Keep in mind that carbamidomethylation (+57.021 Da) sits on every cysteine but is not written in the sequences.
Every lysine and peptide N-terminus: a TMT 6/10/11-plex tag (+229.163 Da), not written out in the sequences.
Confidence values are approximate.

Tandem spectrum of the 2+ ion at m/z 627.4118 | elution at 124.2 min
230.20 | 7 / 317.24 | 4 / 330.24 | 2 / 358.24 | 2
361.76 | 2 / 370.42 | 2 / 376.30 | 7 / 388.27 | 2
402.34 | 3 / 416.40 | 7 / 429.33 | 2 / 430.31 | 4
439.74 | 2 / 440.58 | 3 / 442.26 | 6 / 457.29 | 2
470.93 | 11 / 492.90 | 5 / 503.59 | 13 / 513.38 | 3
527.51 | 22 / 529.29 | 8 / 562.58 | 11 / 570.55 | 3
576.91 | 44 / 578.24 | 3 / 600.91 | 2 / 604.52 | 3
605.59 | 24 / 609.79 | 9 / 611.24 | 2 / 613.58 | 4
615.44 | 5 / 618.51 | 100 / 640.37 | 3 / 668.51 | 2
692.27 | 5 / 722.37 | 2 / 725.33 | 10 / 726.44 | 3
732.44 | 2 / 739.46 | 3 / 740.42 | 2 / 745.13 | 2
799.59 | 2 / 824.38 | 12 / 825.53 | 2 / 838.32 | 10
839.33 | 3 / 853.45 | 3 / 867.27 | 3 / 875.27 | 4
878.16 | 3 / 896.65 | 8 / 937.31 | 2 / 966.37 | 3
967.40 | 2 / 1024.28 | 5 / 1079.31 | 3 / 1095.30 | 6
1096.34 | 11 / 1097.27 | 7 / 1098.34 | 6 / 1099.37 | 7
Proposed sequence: SIPLVQVLR, 75%; alternatively SPVQVILLR, 25%
Labelled peaks for the first candidate: 824.38 y7+; 317.24 b1+; 430.31 b2+; 527.51 b3+; 640.37 b4+; 739.46 b5+; 402.34 a2+; 618.51 p-H2O++; 825.53 y7+ isotope

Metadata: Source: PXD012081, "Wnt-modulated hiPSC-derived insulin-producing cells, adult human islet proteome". Organism of origin: Homo sapiens. Experimental condition: run type: fraction series; material: hiPSC-derived pancreatic endocrine cells and adult pancreatic islets (mixed in TMT pool); extract: basic pH reversed-phase peptide fraction. Digested with trypsin. Recorded with CID fragmentation (instrument: Orbitrap Fusion). Fragment m/z values are accurate only to about 0.5.